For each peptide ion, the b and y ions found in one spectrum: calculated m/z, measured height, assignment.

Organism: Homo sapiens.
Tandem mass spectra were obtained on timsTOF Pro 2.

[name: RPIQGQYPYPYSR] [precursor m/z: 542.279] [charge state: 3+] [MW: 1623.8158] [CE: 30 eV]
Ion m/z	Intensity	label
254.161	29	b(2)
340.696	32	b(6)(2+)
367.245	50	b(3)
422.227	21	b(7)(2+)
473.227	40	y(7)(2+)
495.304	43	b(4)
522.267	100	y(4)
552.325	26	b(5)
680.384	67	b(6)
682.343	11	b(11)(2+)
685.330	21	y(5)
686.338	30	y(11)(2+)
782.383	86	y(6)
843.447	30	b(7)
945.446	38	y(7)
1103.563	19	b(9)

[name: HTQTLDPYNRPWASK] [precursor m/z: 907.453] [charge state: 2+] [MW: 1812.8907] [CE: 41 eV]
Ion m/z	Intensity	label
367.172	64	b(3)
468.220	100	b(4)
491.261	61	y(4)
581.304	88	b(5)
588.314	81	y(5)
696.331	87	b(6)
1118.574	69	y(9)
1233.601	50	y(10)
1346.685	40	y(11)
1575.791	78	y(13)

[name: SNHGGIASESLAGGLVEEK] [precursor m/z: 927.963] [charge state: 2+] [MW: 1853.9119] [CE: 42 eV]
Ion m/z	Intensity	label
453.184	100	b(5)
566.268	68	b(6)
637.305	75	b(7)
724.337	48	b(8)
731.393	56	y(7)
853.380	60	b(9)
915.515	59	y(9)
1002.547	70	y(10)
1124.533	64	b(12)
1131.589	41	y(11)
1218.621	52	y(12)
1289.658	38	y(13)
1351.660	79	b(15)

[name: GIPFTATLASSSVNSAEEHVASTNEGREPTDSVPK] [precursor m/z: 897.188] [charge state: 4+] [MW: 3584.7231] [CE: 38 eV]
Ion m/z	Intensity	label
415.234	87	b(4)
430.266	87	y(4)
516.282	71	b(5)
646.341	49	y(6)
688.366	100	b(7)
794.384	75	y(15)(2+)
801.451	49	b(8)
872.488	42	b(9)
959.520	32	b(10)
1041.490	27	y(19)(2+)
1077.009	50	y(20)(2+)

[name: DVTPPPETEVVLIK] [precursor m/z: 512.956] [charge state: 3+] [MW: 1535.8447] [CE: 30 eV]
Ion m/z	Intensity	label
260.197	69	y(2)
316.150	77	b(3)
413.203	54	b(4)
472.349	58	y(4)
510.256	50	b(5)
562.832	83	y(10)(2+)
571.418	55	y(5)
611.358	100	y(11)(2+)
700.460	57	y(6)
736.351	19	b(7)
801.508	46	y(7)
1027.603	69	y(9)
1124.656	73	y(10)

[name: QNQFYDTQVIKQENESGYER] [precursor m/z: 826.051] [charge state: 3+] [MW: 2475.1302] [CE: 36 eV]
Ion m/z	Intensity	label
243.109	100	b(2)
371.167	91	b(3)
518.236	68	b(4)
524.246	39	y(4)
611.278	52	y(5)
620.284	17	y(10)(2+)
676.826	70	y(11)(2+)
681.299	18	b(5)
726.360	71	y(12)(2+)
740.321	36	y(6)
796.326	46	b(6)
840.913	38	y(14)(2+)
854.364	44	y(7)
898.427	61	y(15)(2+)
979.958	66	y(16)(2+)
983.406	35	y(8)
1053.492	15	y(17)(2+)
1111.465	55	y(9)
1174.543	52	y(19)(2+)
1237.585	5	b(10)
1365.680	25	b(11)